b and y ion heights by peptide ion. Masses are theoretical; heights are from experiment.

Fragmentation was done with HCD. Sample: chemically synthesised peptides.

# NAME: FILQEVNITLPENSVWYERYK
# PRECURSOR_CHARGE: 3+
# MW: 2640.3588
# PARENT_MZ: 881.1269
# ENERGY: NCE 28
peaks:
- (147.113,23) (y1)
- (261.160,100) (b2)
- (631.345,16) (b5)
- (735.854,55) (y11 2+)
- (792.396,21) (y12 2+)
- (842.920,38) (y13 2+)
- (899.462,20) (y14 2+)
- (944.462,18) (y6)
- (956.484,44) (y15 2+)
- (1006.018,40) (y16 2+)
- (1070.539,63) (y17 2+)
- (1134.568,55) (y18 2+)
- (1191.110,43) (y19 2+)
- (1470.701,55) (y11)
//

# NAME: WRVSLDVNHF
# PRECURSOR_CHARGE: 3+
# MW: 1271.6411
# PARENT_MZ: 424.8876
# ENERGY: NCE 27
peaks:
- (166.086,52) (y1)
- (258.632,5) (y4 2+)
- (265.148,11) (b4 2+)
- (303.145,37) (y2)
- (316.145,4) (y5 2+)
- (343.188,13) (b2)
- (379.203,5) (b6 2+)
- (417.188,42) (y3)
- (442.256,13) (b3)
- (516.257,39) (y4)
- (529.288,100) (b4)
- (543.788,24) (y9 2+)
- (631.283,85) (y5)
- (642.372,22) (b5)
- (744.367,7) (y6)
- (757.399,33) (b6)
- (831.400,3) (y7)
//

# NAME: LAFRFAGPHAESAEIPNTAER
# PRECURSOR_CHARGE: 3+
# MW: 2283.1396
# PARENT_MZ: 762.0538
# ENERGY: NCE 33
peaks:
- (175.119,22) (y1)
- (185.128,4) (b2)
- (344.175,9) (y6 2+)
- (375.199,3) (y3)
- (382.216,3) (b7 2+)
- (430.742,4) (b8 2+)
- (476.246,3) (y4)
- (488.298,4) (b4)
- (499.272,68) (b9 2+)
- (534.791,33) (b10 2+)
- (590.289,8) (y5)
- (599.312,42) (b11 2+)
- (642.828,29) (b12 2+)
- (678.346,15) (b13 2+)
- (687.342,100) (y6)
- (706.404,10) (b6)
- (742.868,45) (b14 2+)
- (763.425,54) (b7)
- (799.410,9) (b15 2+)
- (800.426,30) (y7)
- (860.478,9) (b8)
- (898.932,2) (y17 2+)
- (929.469,25) (y8)
- (997.537,8) (b9)
- (1000.506,20) (y9)
- (1050.516,4) (y19 2+)
- (1068.574,4) (b10)
- (1087.538,37) (y10)
- (1216.580,26) (y11)
- (1287.618,21) (y12)
- (1424.676,5) (y13)
- (1484.728,4) (b14)
//

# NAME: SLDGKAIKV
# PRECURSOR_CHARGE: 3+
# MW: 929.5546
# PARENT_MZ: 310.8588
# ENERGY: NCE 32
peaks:
- (118.086,48) (y1)
- (201.123,36) (b2)
- (246.181,100) (y2)
- (279.702,6) (y5 2+)
- (308.213,21) (y6 2+)
- (359.265,15) (y3)
- (365.727,14) (y7 2+)
- (430.302,33) (y4)
- (558.397,5) (y5)
- (615.419,13) (y6)
- (730.446,17) (y7)
//

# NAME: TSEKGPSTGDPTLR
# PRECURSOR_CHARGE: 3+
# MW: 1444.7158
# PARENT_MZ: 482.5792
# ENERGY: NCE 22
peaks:
- (175.119,2) (y1)
- (189.087,27) (b2)
- (243.655,59) (y4 2+)
- (288.203,1) (y2)
- (300.653,2) (b6 2+)
- (301.169,6) (y5 2+)
- (318.130,2) (b3)
- (329.680,3) (y6 2+)
- (344.169,4) (b7 2+)
- (380.203,8) (y7 2+)
- (389.251,6) (y3)
- (394.693,6) (b8 2+)
- (423.204,4) (b9 2+)
- (446.225,2) (b4)
- (480.717,42) (b10 2+)
- (486.303,100) (y4)
- (500.757,3) (y10 2+)
- (503.246,4) (b5)
- (529.243,1) (b11 2+)
- (564.804,9) (y11 2+)
- (579.767,1) (b12 2+)
- (600.299,2) (b6)
- (601.330,16) (y5)
- (629.325,61) (y12 2+)
- (658.352,32) (y6)
- (672.841,46) (y13 2+)
- (687.331,11) (b7)
- (759.400,6) (y7)
- (788.378,5) (b8)
- (845.400,2) (b9)
- (846.432,4) (y8)
- (960.427,14) (b10)
- (1000.506,3) (y10)
//

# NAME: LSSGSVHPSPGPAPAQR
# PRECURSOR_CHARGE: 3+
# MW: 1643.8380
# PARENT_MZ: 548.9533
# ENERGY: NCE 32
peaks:
- (175.119,9) (y1)
- (201.123,30) (b2)
- (236.137,8) (y4 2+)
- (320.182,7) (y6 2+)
- (397.219,19) (y8 2+)
- (471.267,35) (y4)
- (489.262,4) (y10 2+)
- (542.305,4) (y5)
- (557.791,21) (y11 2+)
- (607.325,4) (y12 2+)
- (639.357,13) (y6)
- (668.336,5) (b7)
- (679.352,18) (y14 2+)
- (696.379,8) (y7)
- (722.868,97) (y15 2+)
- (766.384,100) (y16 2+)
- (793.432,32) (y8)
- (852.421,4) (b9)
- (880.464,10) (y9)
- (977.516,91) (y10)
- (1006.495,6) (b11)
- (1114.575,6) (y11)
//